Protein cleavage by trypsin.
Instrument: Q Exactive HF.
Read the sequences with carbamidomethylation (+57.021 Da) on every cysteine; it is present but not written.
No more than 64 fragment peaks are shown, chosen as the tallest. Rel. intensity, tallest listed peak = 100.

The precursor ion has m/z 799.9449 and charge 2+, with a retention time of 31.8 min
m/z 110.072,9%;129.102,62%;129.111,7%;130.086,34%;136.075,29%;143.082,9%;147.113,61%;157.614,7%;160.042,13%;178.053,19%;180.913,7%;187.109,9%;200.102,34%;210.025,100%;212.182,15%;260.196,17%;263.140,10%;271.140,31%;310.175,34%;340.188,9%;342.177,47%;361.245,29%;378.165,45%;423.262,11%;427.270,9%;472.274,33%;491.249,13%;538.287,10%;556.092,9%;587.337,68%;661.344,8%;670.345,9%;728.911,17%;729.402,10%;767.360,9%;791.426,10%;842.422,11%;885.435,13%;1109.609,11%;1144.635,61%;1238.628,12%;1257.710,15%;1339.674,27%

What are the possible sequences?
1. AAGAAIGSSRPVAETLK, confident

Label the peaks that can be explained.
147.11	y1
260.20	y2
361.25	y3
1144.64	y11
1257.71	y12
728.91	y15++
143.08	b2
200.10	b3
271.14	b4
342.18	b5
1109.61	b13
1238.63	b14
1339.67	b15
670.35	b15++
129.10	y1-H2O
130.09	y1-NH3
472.27	y4-H2O
661.34	b15-H2O++
791.43	precursor-NH3++